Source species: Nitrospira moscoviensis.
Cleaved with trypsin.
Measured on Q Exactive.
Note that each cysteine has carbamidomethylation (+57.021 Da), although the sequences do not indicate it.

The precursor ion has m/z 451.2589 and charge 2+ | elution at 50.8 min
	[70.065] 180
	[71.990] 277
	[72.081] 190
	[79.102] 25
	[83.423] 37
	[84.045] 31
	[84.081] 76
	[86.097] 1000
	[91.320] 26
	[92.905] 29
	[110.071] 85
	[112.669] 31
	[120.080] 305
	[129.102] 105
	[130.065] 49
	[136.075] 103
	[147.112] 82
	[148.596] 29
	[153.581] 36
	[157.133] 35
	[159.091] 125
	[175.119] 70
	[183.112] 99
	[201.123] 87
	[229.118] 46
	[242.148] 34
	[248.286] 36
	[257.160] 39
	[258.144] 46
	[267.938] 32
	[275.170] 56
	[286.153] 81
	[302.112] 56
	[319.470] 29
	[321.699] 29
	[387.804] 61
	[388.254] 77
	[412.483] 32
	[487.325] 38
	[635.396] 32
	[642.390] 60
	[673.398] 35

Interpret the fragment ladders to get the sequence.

The neutral mass of the precursor (m/z 451.2589, 2+) is 900.503 Da.

y series (read from the C-terminus; start 19.018, water plus a proton):
y1 147.112: +128.094 = K
y2 275.170: +128.058 = Q
y3 388.254: +113.084 = L/I
y4 487.325: +99.071 = V
y5 673.398: +186.073 = W
Remaining mass between the last y ion and MH+: 228.11 = a gap that could be D + L/I, or E + V, or M + P

That gives <gap 228.11>WVLQK; these steps do not settle the rest. L is written for L/I.

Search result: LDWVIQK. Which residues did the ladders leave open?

- LD: calculated 228.111, observed 228.11
Whole peptide: calculated 900.507 Da, measured 900.503.

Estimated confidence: confident
Assigned peaks:
m/z 147.112: y1+ +K
m/z 275.170: y2+ +Q
m/z 388.254: y3+ +I
m/z 487.325: y4+ +V
m/z 673.398: y5+ +W
m/z 229.118: b2+ +LD
m/z 129.102: y1-H2O+
m/z 257.160: y2-H2O+
m/z 258.144: y2-NH3+
m/z 201.123: a2+
m/z 242.148: int IQ
m/z 286.153: int WV
m/z 302.112: int DW
m/z 72.081: Imm-V
m/z 84.045: Imm-Q-NH3
m/z 84.081: Imm-K-NH3
m/z 86.097: Imm-L/I
m/z 159.091: Imm-W